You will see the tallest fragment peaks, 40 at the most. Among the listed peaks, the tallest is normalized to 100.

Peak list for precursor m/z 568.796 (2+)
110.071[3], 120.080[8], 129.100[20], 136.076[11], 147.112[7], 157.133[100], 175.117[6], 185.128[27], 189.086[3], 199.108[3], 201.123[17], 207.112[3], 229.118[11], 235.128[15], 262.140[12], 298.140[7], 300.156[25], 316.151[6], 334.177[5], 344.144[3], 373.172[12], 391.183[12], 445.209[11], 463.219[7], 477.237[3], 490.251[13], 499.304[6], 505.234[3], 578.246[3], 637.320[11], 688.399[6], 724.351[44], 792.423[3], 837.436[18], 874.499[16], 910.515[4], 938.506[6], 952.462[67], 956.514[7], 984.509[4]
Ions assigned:
y1 147.112
y2 262.140
y3 391.183
y4 490.251
y5 637.320
y6 724.351
y7 837.436
y8 952.462
b2 185.128
b3 300.156
y3-H2O 373.172
a2 157.133
IS internal 201.123
ID internal 229.118
DIS-H2O internal 298.140
DIS internal 316.151
SFV internal 334.177
VED internal 344.144
DISF internal 463.219
imm. F 120.080
Top hit: AIDISFVEDK
Posterior probability: 99%
Modified residues: none
Calculated mass: 1135.5761 Da
Explained intensity: 75%
Cleavages seen: 8 of 9
Measured neutral mass: 1135.577 Da
Order not fixed by the main ion series: A1-I2

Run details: The sample was digested using trypsin.